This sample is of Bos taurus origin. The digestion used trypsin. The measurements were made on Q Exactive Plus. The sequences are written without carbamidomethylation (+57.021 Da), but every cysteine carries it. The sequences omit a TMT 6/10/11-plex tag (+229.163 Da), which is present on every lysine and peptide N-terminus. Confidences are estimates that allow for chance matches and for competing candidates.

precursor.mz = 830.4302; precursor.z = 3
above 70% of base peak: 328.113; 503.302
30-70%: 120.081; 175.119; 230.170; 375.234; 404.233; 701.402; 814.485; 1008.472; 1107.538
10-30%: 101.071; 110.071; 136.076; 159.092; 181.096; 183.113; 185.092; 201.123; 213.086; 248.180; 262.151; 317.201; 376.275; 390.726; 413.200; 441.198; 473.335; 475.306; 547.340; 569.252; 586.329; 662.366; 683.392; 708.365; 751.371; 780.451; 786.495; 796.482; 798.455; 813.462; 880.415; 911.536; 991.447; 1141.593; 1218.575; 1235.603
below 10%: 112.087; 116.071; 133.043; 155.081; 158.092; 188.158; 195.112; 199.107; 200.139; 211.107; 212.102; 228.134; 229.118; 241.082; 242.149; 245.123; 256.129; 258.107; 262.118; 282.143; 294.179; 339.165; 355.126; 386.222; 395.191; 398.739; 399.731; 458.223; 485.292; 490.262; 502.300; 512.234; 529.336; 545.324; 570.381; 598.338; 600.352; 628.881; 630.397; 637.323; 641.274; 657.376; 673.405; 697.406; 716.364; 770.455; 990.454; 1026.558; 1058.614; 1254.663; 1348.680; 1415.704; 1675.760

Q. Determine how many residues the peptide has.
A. 20 residues in total.

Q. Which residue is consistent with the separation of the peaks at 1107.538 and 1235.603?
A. Gap 128.065: glutamine (Q), residue mass 128.059.

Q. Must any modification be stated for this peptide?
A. No reportable modification.

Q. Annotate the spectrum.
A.
immonium Q: 101.071
immonium R-NH3: 112.087
immonium F: 120.081
y1-NH3+: 158.092
y1+: 175.119
internal PT-H2O: 181.096
internal LS-H2O: 183.113
internal PD-CO: 185.092
internal PT: 199.107
internal QV-CO: 200.139
internal LS: 201.123
internal PD: 213.086
internal QV: 228.134
internal DI: 229.118
whole tag: 230.170
internal IQ: 242.149
y2-NH3+: 245.123
internal QE: 258.107
internal NF: 262.118
y2+: 262.151
b1+: 317.201
internal PDD: 328.113
y3+: 375.234
b2-H2O+: 386.222
b2+: 404.233
internal LPDD: 441.198
a3+: 475.306
b3-H2O+: 485.292
y4+: 490.262
b3+: 503.302
internal PDDIQ: 569.252
b4+: 600.352
y5+: 637.323
a5+: 673.405
b5-H2O+: 683.392
b5+: 701.402
y6+: 751.371
a6+: 786.495
b6-H2O+: 796.482
b6+: 814.485
y7+: 880.415
b7+: 911.536
y8-H2O+: 990.454
y8-NH3+: 991.447
y8+: 1008.472
b8+: 1026.558
y9+: 1107.538
b9+: 1141.593
y10-NH3+: 1218.575
y10+: 1235.603
b10+: 1254.663
y11+: 1348.680

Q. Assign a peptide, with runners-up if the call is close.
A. {"SSVPTLPDDIQVQENFDLSR": "99%"}

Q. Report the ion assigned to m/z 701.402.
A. Identity of m/z 701.402: b5+ - the first 5 residues (SSVPT), charge 1+.

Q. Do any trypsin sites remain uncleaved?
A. No missed cleavages.

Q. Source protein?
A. Protein AMBP (AMBP, P00978), residues 20 to 39; number of other genes with the same peptide: 1.

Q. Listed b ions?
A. b1, b2, b3, b4, b5, b6, b7, b8, b9 and b10.